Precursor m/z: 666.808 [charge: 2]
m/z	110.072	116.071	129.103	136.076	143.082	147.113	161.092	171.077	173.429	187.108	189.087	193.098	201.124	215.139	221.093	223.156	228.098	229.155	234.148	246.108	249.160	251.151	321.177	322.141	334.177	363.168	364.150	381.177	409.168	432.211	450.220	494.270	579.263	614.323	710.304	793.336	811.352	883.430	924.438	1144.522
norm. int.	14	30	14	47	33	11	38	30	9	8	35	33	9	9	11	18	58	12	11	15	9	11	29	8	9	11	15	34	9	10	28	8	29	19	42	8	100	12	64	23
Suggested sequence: STGYLTMEESSK
Assignment confidence: very high
Other possibilities: none
Calculated mass: 1331.5915 Da
Cleavages seen: 10 of 11
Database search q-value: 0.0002
Measured neutral mass: 1331.601 Da
Order not shown by the fragments: S1-T2
Peak annotations:
y7 811.352
y8 924.438
b3-18 228.098
immonium Y 136.076
y6 710.304
a2 161.092
b2 189.087
a4 381.177
int GY-28 193.098
b2-18 171.077
y5 579.263
y3 321.177
y4 450.220
y10 1144.522
b3 246.108
y1-18 129.103
int GY 221.093
y1 147.113
y2 234.148
y4-18 432.211
b4 409.168
int LT 215.139
int GYL 334.177
int TGY 322.141
y7-18 793.336

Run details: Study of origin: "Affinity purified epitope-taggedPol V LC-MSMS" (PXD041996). The biological material was derived from Arabidopsis thaliana. Experimental condition: strain: T87 cell line; material: cultured cells; genotype: stably expressing 3xFLAG-10xHis-NRPE1 and GFP; extract: anti-FLAG affinity purified Pol V complex; medium: JPL3 medium. Protein digestion was performed with trypsin. The instrument was Q Exactive, and the fragmentation method was HCD.